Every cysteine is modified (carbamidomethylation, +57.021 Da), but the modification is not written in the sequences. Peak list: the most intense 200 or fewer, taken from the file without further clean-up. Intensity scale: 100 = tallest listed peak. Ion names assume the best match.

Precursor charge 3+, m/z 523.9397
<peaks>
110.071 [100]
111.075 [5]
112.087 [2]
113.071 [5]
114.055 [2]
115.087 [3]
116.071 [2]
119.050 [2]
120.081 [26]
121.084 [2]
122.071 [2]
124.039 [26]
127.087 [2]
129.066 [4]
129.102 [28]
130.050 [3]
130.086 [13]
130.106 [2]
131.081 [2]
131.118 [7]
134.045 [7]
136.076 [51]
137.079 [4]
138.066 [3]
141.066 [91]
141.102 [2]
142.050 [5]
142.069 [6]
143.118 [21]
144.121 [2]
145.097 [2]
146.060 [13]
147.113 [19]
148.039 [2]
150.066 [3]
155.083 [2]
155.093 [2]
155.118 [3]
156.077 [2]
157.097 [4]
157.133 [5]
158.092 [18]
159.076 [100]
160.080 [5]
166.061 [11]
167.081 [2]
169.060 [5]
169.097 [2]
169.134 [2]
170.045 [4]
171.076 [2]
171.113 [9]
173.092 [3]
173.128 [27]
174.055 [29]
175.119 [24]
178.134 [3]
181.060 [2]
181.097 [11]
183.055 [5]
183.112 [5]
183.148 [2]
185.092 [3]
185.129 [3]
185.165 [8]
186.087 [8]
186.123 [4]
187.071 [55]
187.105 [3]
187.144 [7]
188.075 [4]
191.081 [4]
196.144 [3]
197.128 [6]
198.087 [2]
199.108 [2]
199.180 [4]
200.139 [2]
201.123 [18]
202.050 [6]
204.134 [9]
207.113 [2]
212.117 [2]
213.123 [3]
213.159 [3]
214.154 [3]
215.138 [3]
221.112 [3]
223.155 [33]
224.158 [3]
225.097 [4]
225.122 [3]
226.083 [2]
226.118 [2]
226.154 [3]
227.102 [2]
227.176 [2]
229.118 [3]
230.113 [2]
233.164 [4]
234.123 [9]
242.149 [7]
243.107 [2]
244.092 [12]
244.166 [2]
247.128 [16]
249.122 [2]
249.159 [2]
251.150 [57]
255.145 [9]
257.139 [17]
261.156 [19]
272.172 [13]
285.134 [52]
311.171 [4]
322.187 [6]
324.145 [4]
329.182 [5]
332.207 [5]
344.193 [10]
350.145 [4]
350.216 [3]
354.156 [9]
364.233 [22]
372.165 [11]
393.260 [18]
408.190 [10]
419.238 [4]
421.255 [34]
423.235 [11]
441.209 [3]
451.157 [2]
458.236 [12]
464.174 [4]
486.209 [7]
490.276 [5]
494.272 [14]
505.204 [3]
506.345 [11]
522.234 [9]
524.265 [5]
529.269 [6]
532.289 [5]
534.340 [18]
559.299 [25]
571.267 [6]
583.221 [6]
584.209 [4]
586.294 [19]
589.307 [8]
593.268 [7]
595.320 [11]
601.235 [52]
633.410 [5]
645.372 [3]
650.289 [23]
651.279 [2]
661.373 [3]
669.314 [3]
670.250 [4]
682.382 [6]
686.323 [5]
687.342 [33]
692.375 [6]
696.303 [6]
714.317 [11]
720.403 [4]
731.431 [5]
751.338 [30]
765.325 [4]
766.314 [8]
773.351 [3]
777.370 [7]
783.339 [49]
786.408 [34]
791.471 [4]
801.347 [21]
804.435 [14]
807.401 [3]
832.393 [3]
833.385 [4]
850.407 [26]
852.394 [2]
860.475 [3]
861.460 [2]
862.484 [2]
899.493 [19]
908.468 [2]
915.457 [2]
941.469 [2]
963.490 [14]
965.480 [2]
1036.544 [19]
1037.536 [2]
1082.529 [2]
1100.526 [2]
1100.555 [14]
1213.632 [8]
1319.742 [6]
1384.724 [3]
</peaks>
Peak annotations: 147.113 y1+, 204.134 y2+, 261.156 y3+, 131.081 y3++, 408.190 y4+, 522.234 y5+, 593.268 y6+, 650.289 y7+, 751.338 y8+, 850.407 y9+, 963.490 y10+, 1100.555 y11+, 1213.632 y12+, 692.375 y14++, 187.071 b2+, 244.092 b3+, 720.403 b7+, 129.102 y1-H2O+, 130.086 y1-NH3+, 186.123 y2-H2O+, 187.105 y2-NH3+, 344.193 y4-CH4SO+, 458.236 y5-CH4SO+, 505.204 y5-NH3+, 529.269 y6-CH4SO+, 586.294 y7-CH4SO+, 687.342 y8-CH4SO+, 786.408 y9-CH4SO+, 832.393 y9-H2O+, 833.385 y9-NH3+, 899.493 y10-CH4SO+, 1319.742 y14-CH4SO+, 169.060 b2-H2O+, 226.083 b3-H2O+, 589.307 b6-H2O+, 159.076 a2+, 230.113 internal TGA, 243.107 internal GAN, 329.182 internal VTGA, 350.216 internal HIV, 364.233 internal ILH, 421.255 internal GILH, 110.071 H immonium, 111.075 H immonium iso1, 130.106 y1-H2O+ iso1, 160.080 a2+ iso1, 188.075 b2+ iso1
Peptide call: GEGILHIVTGANM[Oxidation]GGK [0.99]
Modifications: oxidation on M13
Precursor error: -0.5 ppm
Share of listed intensity explained: 37%
Bonds covered: 14 of 15
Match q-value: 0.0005
Order not shown by the fragments: G1-E2

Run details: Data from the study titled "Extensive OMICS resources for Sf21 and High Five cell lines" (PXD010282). The study's record names Spodoptera frugiperda and Trichoplusia ni. Recorded for this sample: strain: Sf21; material: cells; extract: tryptic peptides, high pH reversed-phase prefractionated; method: MaxQuant Andromeda peak list, HCD FTMS. Proteins were digested with trypsin. The peak lists were processed by MaxQuant, which moves fragments of known charge to their 1+ m/z.